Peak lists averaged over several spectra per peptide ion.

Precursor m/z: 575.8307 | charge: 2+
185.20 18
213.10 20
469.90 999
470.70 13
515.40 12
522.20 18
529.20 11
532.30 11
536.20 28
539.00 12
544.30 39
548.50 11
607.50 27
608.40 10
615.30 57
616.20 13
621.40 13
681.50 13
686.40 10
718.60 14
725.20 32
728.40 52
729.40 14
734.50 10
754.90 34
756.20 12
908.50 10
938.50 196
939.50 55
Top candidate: IVPLIAYM[Oxidation]SK [0.90]
Modifications: oxidation on M8
Elemental formula: C54H91N11O14S
Monoisotopic mass: 1149.6468 Da
Explained intensity: 84%
Cleavages seen: 4 of 9
Order not shown by the fragments: I1-V2, P3-L4, Y7-K10
Peak annotations: b2 at 213.10, y8^2 at 469.90, y4 at 544.30, b6 at 607.50, b6+i at 608.40, y5 at 615.30, y5+i at 616.20, y6 at 728.40, y6+i at 729.40, y8 at 938.50, y8+i at 939.50

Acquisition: Taxonomy: Escherichia coli. The experiment used CID for fragmentation. Low-resolution MS/MS; allow 0.5 m/z on fragment masses.